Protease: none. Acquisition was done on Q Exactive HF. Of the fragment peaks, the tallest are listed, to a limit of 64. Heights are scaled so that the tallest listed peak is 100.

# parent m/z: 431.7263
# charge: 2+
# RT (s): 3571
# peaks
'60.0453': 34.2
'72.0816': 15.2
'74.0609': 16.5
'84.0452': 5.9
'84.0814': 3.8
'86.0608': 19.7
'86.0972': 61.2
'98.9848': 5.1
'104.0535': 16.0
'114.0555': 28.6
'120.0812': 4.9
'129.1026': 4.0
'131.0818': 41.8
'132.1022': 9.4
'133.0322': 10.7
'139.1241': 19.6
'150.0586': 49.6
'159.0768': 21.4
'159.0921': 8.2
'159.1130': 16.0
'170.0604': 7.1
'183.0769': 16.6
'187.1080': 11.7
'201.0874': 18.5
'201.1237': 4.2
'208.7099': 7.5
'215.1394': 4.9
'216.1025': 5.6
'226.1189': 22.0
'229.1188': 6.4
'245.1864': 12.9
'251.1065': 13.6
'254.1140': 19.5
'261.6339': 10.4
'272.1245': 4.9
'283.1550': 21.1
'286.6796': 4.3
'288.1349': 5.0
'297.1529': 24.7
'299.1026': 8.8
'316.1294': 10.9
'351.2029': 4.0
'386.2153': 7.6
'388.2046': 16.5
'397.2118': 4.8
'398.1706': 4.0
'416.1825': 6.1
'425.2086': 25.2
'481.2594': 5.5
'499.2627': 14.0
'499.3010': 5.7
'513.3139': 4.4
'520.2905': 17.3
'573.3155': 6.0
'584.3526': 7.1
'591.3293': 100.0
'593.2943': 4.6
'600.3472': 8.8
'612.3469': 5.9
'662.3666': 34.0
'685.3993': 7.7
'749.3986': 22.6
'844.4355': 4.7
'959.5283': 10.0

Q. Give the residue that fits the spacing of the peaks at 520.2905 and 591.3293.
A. Measured gap 71.0388 versus residue mass 71.0371: a match to alanine (A).

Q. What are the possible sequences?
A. [Acetyl]-ASAARLTM (near certain)

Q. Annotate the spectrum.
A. y1 150.0586, y2 251.1065, y4 520.2905, y5 591.3293, y6 662.3666, y7 749.3986, b1 114.0555, b2 201.0874, b3 272.1245, b5 499.2627, b6 612.3469, y5-18 573.3155, b2-18 183.0769, b3-18 254.1140, a1 86.0608, a6 584.3526, internal SA-28 131.0818, internal SA 159.0768, internal LT 215.1394, internal SAAR 386.2153, immonium S 60.0453, immonium T 74.0609, immonium L/I 86.0972, immonium M 104.0535

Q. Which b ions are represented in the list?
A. b1, b2, b3, b5 and b6.